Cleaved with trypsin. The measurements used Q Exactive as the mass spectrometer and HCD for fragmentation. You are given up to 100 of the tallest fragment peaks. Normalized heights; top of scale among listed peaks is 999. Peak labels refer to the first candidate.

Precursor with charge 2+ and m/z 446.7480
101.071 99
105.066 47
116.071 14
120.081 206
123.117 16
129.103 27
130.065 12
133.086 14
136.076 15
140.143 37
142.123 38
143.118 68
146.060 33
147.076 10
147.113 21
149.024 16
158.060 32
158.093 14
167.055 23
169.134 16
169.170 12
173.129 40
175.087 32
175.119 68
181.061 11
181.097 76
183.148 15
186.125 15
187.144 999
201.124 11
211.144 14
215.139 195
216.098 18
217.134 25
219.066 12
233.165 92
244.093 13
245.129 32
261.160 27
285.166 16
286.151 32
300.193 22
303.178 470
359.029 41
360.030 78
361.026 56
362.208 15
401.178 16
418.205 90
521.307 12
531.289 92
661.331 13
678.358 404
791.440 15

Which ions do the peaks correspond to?
175.119: y(1) +R
303.178: y(2) +Q
418.205: y(3) +D
531.289: y(4) +I
678.358: y(5) +F
791.440: y(6) +L
215.139: b(2) +TL
362.208: b(3) +F
158.093: y(1)-NH3
285.166: y(2)-H2O
286.151: y(2)-NH3
401.178: y(3)-NH3
661.331: y(5)-NH3
187.144: a(2)
216.098: internal-DQ-CO
233.165: internal-LF-CO
244.093: internal-DQ
261.160: internal-LF
101.071: imm. Q
120.081: imm. F

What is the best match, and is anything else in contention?
1) TLFIDQR: 0.99